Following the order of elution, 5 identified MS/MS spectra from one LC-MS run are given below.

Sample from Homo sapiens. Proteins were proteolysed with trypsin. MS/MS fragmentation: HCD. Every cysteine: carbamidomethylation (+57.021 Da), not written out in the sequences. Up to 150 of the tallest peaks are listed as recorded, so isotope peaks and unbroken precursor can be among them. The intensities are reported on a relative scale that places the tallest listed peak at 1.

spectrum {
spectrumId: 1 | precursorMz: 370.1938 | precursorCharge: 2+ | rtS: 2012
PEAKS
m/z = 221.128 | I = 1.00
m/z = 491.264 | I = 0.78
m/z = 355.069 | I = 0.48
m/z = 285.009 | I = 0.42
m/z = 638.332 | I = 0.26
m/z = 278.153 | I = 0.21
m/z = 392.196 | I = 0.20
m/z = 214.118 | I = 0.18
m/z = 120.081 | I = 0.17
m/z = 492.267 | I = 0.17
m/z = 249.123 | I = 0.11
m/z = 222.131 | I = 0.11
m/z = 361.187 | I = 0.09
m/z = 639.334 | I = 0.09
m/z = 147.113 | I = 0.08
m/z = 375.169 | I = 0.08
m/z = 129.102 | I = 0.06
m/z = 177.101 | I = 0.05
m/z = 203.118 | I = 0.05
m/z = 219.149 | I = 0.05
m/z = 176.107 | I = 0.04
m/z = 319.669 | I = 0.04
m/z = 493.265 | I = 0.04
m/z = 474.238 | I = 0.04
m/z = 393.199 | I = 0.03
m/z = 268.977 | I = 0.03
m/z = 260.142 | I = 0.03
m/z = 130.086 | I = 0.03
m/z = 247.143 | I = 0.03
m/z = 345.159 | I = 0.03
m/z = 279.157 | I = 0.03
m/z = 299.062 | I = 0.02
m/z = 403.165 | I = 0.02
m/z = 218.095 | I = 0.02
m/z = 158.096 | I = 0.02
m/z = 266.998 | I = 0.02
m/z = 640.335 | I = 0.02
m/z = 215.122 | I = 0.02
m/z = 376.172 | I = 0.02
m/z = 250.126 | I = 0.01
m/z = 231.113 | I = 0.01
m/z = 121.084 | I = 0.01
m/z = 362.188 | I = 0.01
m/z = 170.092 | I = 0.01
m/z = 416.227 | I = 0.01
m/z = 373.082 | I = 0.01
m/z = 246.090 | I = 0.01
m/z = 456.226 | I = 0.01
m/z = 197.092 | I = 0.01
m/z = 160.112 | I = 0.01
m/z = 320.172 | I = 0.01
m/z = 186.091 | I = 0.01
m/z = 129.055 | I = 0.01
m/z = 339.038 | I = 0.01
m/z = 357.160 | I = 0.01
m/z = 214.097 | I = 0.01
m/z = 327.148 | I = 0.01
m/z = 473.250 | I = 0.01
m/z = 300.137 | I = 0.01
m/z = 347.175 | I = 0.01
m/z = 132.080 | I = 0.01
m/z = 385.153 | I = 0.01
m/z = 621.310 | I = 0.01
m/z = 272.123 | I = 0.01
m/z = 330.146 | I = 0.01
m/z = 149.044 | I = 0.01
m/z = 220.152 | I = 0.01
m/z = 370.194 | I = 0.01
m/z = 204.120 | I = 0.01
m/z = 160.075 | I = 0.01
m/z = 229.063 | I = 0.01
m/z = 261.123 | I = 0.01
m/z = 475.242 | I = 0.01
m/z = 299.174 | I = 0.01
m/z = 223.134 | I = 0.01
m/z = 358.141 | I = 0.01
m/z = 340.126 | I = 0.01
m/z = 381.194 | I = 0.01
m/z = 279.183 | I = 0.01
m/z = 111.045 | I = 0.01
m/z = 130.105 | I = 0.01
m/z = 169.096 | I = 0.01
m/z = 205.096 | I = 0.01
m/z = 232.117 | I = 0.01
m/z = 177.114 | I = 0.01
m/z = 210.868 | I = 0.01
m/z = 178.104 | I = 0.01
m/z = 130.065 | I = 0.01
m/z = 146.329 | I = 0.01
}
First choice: TFVNMK [0.99]
Organism: Homo sapiens
Fragment annotation: 120.08 -> F immonium, 121.08 -> F immonium M+1, 129.10 -> y(1)-H2O, 130.09 -> y(1)-NH3, 130.11 -> y(1)-H2O M+1, 147.11 -> y(1), 214.12 -> int VN, 215.12 -> int VN M+1, 218.10 -> int NM-CO, 219.15 -> int FV-CO, 220.15 -> int FV-CO M+1, 221.13 -> a(2), 222.13 -> a(2) M+1, 223.13 -> a(2) M+2, 231.11 -> b(2)-H2O, 232.12 -> b(2)-H2O M+1, 246.09 -> int NM, 247.14 -> int FV, 249.12 -> b(2), 250.13 -> b(2) M+1, 260.14 -> y(2)-H2O, 261.12 -> y(2)-NH3, 278.15 -> y(2), 279.16 -> y(2) M+1, 319.67 -> y(5)++, 320.17 -> y(5)++ M+1, 345.16 -> int VNM, 361.19 -> parent-H2O++, 370.19 -> parent++, 375.17 -> y(3)-NH3, 376.17 -> y(3)-NH3 M+1, 392.20 -> y(3), 393.20 -> y(3) M+1, 473.25 -> y(4)-H2O, 474.24 -> y(4)-NH3, 475.24 -> y(4)-NH3 M+1, 491.26 -> y(4), 492.27 -> y(4) M+1, 621.31 -> y(5)-NH3, 638.33 -> y(5), 639.33 -> y(5) M+1, 640.34 -> y(5) M+2

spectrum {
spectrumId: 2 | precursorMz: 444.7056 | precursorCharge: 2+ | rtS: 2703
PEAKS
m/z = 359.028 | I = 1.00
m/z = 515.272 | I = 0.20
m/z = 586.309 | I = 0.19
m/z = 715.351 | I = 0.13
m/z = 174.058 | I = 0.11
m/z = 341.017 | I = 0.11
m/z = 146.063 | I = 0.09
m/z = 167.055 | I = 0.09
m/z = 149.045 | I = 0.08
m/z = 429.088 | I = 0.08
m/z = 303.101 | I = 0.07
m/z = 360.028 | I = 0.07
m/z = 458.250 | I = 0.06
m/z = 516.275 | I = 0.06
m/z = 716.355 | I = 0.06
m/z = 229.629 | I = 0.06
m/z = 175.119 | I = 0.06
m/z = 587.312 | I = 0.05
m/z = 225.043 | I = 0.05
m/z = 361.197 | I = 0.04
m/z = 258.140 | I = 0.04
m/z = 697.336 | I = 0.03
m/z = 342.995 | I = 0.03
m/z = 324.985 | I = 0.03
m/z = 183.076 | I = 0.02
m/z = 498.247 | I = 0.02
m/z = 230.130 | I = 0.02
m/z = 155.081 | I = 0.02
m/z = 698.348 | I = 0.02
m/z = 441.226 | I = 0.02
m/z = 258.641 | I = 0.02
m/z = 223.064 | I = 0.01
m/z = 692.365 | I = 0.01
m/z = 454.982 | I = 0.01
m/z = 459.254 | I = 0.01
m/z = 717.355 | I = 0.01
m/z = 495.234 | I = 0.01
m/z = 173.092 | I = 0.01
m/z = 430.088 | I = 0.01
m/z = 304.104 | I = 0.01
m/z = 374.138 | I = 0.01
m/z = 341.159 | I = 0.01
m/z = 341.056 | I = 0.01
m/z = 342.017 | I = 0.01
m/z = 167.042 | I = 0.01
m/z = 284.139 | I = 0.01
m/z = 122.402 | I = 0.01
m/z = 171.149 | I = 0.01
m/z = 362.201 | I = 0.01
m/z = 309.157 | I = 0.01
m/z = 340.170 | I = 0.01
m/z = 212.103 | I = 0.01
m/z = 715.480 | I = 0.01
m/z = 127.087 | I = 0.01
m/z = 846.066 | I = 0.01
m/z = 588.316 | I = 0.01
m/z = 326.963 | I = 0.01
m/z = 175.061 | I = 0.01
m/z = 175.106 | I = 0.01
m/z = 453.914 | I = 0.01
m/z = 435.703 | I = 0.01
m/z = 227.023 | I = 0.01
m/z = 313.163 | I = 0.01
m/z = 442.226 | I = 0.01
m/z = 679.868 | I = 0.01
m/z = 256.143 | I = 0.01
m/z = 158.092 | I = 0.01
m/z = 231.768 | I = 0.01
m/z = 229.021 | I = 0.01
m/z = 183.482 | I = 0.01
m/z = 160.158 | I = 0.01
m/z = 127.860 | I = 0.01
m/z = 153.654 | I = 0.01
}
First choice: [Acetyl]-MEAGPWR [0.99]
Organism: Homo sapiens
Fragment annotation: 127.09 -> int GP-CO, 146.06 -> a(1), 155.08 -> int GP, 158.09 -> y(1)-NH3, 174.06 -> b(1), 175.06 -> b(1) M+1, 175.12 -> y(1), 256.14 -> int PW-CO, 258.14 -> y(4)++, 258.64 -> y(4)++ M+1, 284.14 -> int PW, 303.10 -> b(2), 304.10 -> b(2) M+1, 341.16 -> int GPW, 361.20 -> y(2), 362.20 -> y(2) M+1, 374.14 -> b(3), 435.70 -> parent-H2O++, 441.23 -> y(3)-NH3, 442.23 -> y(3)-NH3 M+1, 458.25 -> y(3), 459.25 -> y(3) M+1, 498.25 -> y(4)-NH3, 515.27 -> y(4), 516.28 -> y(4) M+1, 586.31 -> y(5), 587.31 -> y(5) M+1, 588.32 -> y(5) M+2, 697.34 -> y(6)-H2O, 715.35 -> y(6), 716.36 -> y(6) M+1, 717.36 -> y(6) M+2

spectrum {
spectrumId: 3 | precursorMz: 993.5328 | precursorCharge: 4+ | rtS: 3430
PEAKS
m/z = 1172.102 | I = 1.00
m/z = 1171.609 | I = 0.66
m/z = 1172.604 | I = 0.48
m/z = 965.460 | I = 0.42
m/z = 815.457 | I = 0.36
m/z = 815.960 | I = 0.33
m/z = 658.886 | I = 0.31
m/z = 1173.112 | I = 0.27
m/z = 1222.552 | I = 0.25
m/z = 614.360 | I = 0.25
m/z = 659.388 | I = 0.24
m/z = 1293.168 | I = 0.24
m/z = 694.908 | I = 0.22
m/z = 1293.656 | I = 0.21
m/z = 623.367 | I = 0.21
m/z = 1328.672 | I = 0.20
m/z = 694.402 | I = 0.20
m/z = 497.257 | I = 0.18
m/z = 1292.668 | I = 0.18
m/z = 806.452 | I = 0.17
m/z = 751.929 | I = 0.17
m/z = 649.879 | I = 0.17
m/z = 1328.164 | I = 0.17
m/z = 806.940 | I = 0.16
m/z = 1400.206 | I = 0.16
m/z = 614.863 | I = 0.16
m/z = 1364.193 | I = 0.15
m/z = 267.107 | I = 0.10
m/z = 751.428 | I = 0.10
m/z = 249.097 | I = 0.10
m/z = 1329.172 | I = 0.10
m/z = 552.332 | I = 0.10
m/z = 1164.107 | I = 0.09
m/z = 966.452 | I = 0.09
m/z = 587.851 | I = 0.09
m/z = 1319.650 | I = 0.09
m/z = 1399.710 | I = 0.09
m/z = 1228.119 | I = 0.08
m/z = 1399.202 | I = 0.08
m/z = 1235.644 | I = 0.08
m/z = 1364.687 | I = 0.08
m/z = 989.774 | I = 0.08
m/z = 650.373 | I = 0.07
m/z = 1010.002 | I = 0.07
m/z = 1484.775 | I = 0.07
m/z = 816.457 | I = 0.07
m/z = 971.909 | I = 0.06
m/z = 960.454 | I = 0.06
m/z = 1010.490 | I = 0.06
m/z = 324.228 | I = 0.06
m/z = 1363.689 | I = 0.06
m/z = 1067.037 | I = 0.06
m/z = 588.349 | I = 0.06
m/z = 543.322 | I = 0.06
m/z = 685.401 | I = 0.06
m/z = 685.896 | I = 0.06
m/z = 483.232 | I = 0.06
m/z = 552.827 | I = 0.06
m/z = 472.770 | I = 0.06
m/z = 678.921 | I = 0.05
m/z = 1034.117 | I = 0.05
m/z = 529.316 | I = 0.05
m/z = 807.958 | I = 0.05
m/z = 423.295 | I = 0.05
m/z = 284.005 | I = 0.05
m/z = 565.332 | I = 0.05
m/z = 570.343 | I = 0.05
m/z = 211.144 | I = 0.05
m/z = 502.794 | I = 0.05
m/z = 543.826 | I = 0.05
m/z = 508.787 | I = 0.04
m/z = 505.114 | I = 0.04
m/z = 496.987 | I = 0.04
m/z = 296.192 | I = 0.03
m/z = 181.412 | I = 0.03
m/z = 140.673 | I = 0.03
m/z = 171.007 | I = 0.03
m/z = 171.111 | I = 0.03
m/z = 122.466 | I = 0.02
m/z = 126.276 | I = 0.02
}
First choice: EHKGKTPLLVAAAANQPLIVEDLLNLGAEPNAADHQGR [0.90]
Organism: Homo sapiens
Fragment annotation: 171.11 -> int VA, 211.14 -> int PL, 249.10 -> b(2)-H2O, 267.11 -> b(2), 324.23 -> int PLL, 423.30 -> int PLLV, 483.23 -> y(9)++, 497.26 -> y(4), 502.79 -> b(9)++, 543.32 -> b(10)-H2O++, 543.83 -> b(10)-H2O++ M+1, 552.33 -> b(10)++, 587.85 -> b(11)++, 588.35 -> b(11)++ M+1, 614.36 -> b(12)-H2O++, 614.86 -> b(12)-H2O++ M+1, 623.37 -> b(12)++, 649.88 -> b(13)-H2O++, 658.89 -> b(13)++, 659.39 -> b(13)++ M+1, 685.40 -> b(14)-H2O++, 685.90 -> b(14)-H2O++ M+1, 694.40 -> b(14)++, 694.91 -> b(14)++ M+1, 751.43 -> b(15)++, 751.93 -> b(15)++ M+1, 806.45 -> b(16)-H2O++, 806.94 -> b(16)-NH3++, 815.46 -> b(16)++, 815.96 -> b(16)++ M+1, 816.46 -> b(16)++ M+2, 960.45 -> y(18)++, 965.46 -> y(9), 1010.00 -> y(19)++, 1171.61 -> y(22)++, 1172.10 -> y(22)++ M+1, 1172.60 -> y(22)++ M+2, 1173.11 -> y(22)++ M+3, 1222.55 -> y(12), 1235.64 -> y(23)++, 1292.67 -> y(24)++, 1293.17 -> y(24)++ M+1, 1319.65 -> y(25)-NH3++, 1328.16 -> y(25)++, 1328.67 -> y(25)++ M+1, 1329.17 -> y(25)++ M+2, 1363.69 -> y(26)++, 1364.19 -> y(26)++ M+1, 1364.69 -> y(26)++ M+2, 1399.20 -> y(27)++, 1399.71 -> y(27)++ M+1, 1400.21 -> y(27)++ M+2

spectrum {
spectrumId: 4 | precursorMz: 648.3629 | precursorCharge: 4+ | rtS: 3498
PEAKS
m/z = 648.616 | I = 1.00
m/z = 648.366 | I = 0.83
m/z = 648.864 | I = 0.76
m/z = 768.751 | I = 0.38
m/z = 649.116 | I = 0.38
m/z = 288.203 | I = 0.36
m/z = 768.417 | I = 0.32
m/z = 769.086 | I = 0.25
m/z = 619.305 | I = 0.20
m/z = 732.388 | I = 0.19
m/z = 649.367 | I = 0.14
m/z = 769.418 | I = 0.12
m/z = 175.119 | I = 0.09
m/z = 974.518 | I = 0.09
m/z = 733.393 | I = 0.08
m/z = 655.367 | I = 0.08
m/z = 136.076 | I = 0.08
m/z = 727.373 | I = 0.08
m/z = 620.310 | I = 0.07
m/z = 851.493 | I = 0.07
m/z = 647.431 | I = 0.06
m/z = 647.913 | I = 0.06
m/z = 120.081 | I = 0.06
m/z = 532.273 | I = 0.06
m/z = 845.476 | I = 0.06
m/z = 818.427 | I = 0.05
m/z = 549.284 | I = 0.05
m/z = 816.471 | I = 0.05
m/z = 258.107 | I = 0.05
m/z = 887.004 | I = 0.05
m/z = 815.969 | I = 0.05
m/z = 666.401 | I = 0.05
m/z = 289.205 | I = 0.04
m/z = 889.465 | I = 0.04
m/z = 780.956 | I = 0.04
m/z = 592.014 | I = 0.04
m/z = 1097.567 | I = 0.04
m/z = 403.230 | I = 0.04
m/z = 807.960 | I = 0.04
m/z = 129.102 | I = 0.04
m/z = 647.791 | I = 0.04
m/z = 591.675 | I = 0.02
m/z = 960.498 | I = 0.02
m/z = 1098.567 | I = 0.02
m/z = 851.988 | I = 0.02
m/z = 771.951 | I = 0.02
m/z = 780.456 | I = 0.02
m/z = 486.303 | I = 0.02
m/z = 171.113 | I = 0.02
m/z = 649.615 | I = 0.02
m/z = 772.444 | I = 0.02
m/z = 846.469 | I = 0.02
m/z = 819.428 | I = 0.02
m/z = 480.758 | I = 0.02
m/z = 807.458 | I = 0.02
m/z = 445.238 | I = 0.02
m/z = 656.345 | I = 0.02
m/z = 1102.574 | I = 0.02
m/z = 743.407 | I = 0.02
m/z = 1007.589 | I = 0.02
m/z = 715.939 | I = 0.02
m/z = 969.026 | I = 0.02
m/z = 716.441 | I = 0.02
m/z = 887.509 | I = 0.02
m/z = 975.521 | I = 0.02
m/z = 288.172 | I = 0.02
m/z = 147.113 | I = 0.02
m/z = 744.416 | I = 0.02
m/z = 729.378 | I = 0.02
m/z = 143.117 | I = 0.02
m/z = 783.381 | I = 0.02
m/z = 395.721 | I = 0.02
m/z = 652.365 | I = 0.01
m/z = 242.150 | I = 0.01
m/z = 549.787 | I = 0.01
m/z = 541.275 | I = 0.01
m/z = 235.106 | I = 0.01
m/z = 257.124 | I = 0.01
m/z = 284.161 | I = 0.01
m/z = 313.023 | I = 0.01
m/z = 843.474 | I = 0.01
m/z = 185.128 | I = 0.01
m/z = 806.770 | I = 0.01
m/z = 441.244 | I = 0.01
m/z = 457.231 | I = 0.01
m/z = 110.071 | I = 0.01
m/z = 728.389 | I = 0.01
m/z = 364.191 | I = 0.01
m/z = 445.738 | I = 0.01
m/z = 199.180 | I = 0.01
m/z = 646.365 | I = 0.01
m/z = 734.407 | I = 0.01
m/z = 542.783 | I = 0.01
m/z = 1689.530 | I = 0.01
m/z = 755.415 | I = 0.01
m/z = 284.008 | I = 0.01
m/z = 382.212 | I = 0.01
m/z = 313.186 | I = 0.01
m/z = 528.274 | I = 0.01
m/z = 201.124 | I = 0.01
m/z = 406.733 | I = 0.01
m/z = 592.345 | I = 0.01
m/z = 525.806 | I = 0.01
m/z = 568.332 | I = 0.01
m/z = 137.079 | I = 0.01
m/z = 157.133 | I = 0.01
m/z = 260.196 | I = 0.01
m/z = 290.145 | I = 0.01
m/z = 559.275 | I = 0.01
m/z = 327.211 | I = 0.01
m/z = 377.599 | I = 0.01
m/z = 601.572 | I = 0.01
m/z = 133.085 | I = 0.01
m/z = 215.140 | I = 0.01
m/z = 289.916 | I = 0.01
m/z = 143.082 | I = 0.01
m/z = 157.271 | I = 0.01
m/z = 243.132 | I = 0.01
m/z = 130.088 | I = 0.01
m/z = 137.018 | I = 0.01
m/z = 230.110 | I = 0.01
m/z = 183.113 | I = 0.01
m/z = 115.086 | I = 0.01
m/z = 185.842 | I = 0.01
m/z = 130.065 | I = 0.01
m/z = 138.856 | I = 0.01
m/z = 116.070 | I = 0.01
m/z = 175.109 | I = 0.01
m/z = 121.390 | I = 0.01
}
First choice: GLRWAAYAAAEVLQVYRRLDIR [0.99]
Organism: Homo sapiens
Fragment annotation: 115.09 -> int AA-CO, 136.08 -> Y immonium, 137.08 -> Y immonium M+1, 143.08 -> int AA, 143.12 -> a(2), 171.11 -> b(2), 175.12 -> y(1), 235.11 -> int AY, 242.15 -> int LQ, 288.20 -> y(2), 289.21 -> y(2) M+1, 327.21 -> b(3), 403.23 -> y(3), 445.24 -> b(8)++, 445.74 -> b(8)++ M+1, 480.76 -> b(9)++, 591.68 -> y(15)+++, 592.01 -> y(15)+++ M+1, 592.35 -> y(15)+++ M+2, 648.37 -> parent++++, 648.62 -> parent++++ M+1, 648.86 -> parent++++ M+2, 649.12 -> parent++++ M+3, 655.37 -> b(6), 666.40 -> y(10)++, 715.94 -> y(11)++, 716.44 -> y(11)++ M+1, 755.42 -> y(19)+++, 768.42 -> b(20)+++, 768.75 -> b(20)+++ M+1, 769.09 -> b(20)+++ M+2, 769.42 -> b(20)+++ M+3, 771.95 -> y(12)-NH3++, 780.46 -> y(12)++, 780.96 -> y(12)++ M+1, 807.46 -> y(20)+++, 815.97 -> y(13)++, 816.47 -> y(13)++ M+1, 818.43 -> b(7), 819.43 -> b(7) M+1, 851.49 -> y(14)++, 851.99 -> y(14)++ M+1, 887.00 -> y(15)++, 887.51 -> y(15)++ M+1, 889.47 -> b(8), 960.50 -> b(9)

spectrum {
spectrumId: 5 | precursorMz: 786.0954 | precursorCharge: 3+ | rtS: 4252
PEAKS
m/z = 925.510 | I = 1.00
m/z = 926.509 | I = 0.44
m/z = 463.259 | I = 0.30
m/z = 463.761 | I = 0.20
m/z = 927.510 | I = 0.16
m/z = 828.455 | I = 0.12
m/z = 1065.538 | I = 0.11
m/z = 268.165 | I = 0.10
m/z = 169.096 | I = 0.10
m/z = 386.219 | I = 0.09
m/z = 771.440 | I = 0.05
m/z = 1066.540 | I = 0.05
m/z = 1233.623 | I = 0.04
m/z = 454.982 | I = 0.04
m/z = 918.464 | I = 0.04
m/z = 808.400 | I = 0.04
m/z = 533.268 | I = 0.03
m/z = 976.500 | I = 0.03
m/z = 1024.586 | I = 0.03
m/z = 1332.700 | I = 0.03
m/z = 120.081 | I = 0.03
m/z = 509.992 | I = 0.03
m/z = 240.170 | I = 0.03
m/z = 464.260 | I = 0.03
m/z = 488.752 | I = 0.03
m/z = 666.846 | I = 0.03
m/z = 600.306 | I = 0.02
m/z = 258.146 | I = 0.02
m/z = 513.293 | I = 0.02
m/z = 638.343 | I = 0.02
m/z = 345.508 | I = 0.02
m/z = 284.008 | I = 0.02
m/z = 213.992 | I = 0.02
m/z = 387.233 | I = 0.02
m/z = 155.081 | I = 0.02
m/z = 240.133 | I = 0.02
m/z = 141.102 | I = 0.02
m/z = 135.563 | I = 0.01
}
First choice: VSAPPSGPPQFPAVVPGPSLEVAR [0.90]
Organism: Homo sapiens
Fragment annotation: 120.08 -> F immonium, 155.08 -> int GP, 169.10 -> b(2)-H2O, 240.13 -> b(3)-H2O, 258.15 -> b(3), 268.17 -> int PAV, 386.22 -> y(7)++, 463.26 -> y(9)++, 463.76 -> y(9)++ M+1, 464.26 -> y(9)++ M+2, 533.27 -> int PPSGPP, 771.44 -> y(7), 828.46 -> y(8), 918.46 -> b(10), 925.51 -> y(9), 926.51 -> y(9) M+1, 927.51 -> y(9) M+2, 1024.59 -> y(10), 1065.54 -> b(11), 1066.54 -> b(11) M+1, 1233.62 -> b(13), 1332.70 -> b(14)